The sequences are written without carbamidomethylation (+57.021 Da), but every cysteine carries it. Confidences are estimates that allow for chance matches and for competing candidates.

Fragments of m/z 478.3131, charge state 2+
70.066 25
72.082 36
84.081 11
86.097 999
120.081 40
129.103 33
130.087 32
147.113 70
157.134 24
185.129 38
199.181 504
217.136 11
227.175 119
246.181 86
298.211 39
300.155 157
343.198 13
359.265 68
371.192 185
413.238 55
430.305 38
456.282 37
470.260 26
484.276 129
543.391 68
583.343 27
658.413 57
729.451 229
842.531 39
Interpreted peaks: y1 = 147.113 | y2 = 246.181 | y3 = 359.265 | y4 = 430.305 | y5 = 543.391 | y6 = 658.413 | y7 = 729.451 | y8 = 842.531 | b2 = 227.175 | b3 = 298.211 | b4 = 413.238 | y1-H2O = 129.103 | y1-NH3 = 130.087 | a2 = 199.181 | int(LA-CO) = 157.134 | int(LA) = 185.129 | int(LAD) = 300.155 | int(ADLA) = 371.192 | immonium V = 72.082 | immonium K-NH3 = 84.081 | immonium L/I = 86.097
Best candidate: LLADLALVK (prob. 99%)
Formula: C45H82N10O12
Precursor error: +0.3 ppm
Explained intensity: 90%
Bonds covered: 8 of 8
Protein's organism: Dreissena polymorpha

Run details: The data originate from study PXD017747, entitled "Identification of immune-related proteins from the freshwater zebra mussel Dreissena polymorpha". The material is from Dreissena polymorpha. The digest was prepared with trypsin. Recorded on Q Exactive HF.